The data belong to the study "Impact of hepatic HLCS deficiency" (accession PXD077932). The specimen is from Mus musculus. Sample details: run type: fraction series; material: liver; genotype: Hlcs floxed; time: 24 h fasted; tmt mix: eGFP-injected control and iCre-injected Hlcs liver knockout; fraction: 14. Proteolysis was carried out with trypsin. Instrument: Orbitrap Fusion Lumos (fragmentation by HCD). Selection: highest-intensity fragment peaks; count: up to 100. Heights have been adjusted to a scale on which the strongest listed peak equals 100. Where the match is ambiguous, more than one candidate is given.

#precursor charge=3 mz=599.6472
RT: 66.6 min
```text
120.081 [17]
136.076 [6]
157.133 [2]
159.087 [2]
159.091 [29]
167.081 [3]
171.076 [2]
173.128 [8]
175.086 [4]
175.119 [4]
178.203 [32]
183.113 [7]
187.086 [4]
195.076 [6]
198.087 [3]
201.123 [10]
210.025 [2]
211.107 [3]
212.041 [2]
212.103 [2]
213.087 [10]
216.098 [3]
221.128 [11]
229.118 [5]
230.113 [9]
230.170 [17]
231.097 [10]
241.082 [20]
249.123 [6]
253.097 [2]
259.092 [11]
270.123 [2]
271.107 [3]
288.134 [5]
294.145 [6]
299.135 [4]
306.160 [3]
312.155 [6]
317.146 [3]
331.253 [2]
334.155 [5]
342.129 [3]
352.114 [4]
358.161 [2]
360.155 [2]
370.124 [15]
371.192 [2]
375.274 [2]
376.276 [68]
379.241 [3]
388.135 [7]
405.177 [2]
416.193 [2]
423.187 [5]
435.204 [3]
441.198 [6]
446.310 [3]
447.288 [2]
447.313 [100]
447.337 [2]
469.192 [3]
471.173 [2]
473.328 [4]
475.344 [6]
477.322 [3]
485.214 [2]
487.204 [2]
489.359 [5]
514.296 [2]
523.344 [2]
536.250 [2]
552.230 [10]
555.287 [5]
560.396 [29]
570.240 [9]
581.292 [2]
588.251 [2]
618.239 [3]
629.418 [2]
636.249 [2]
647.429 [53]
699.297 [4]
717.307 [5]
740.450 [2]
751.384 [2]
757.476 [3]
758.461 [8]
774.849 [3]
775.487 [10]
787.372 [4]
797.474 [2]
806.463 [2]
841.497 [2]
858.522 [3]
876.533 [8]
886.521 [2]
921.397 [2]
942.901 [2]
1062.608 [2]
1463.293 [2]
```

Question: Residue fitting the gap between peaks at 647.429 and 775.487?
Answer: Taking the difference yields 128.058, in agreement with glutamine (Q), residue mass 128.059.

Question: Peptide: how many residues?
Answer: Its length is 13 residues.

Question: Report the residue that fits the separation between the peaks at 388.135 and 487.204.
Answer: Peak-to-peak difference 99.069; matches valine (V), residue mass 99.068.

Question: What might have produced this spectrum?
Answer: EEEVTFWTQSLAK(tmt) - 99%

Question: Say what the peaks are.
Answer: 376.276 [y1], 447.313 [y2], 560.396 [y3], 647.429 [y4], 775.487 [y5], 876.533 [y6], 1062.608 [y7], 259.092 [b2], 388.135 [b3], 487.204 [b4], 588.251 [b5], 921.397 [b7], 629.418 [y4-H2O], 757.476 [y5-H2O], 758.461 [y5-NH3], 379.241 [y5-H2O(2+)], 858.522 [y6-H2O], 241.082 [b2-H2O], 370.124 [b3-H2O], 469.192 [b4-H2O], 570.240 [b5-H2O], 717.307 [b6-H2O], 231.097 [a2], 173.128 [internal VT-CO], 183.113 [internal VT-H2O], 198.087 [internal QS-H2O], 201.123 [internal VT], 211.107 [internal EV-H2O], 212.103 [internal TQ-H2O], 216.098 [internal QS], 221.128 [internal TF-CO], 229.118 [internal EV], 230.113 [internal TQ], 249.123 [internal TF], 270.123 [internal WT-H2O], 288.134 [internal WT], 299.135 [internal TQS-H2O], 306.160 [internal FW-CO], 317.146 [internal TQS], 334.155 [internal FW], 358.161 [internal EEV], 416.193 [internal WTQ], 435.204 [internal TFW], 536.250 [internal TFWT], 120.081 [imm(F)], 159.091 [imm(W)], 230.170 [whole tag]

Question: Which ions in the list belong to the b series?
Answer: b2, b3, b4, b5 and b7.

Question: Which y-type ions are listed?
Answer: y1, y2, y3, y4, y5, y6 and y7.

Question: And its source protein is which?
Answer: Carboxylesterase 1F (Ces1f, Q91WU0), residues 539 to 551.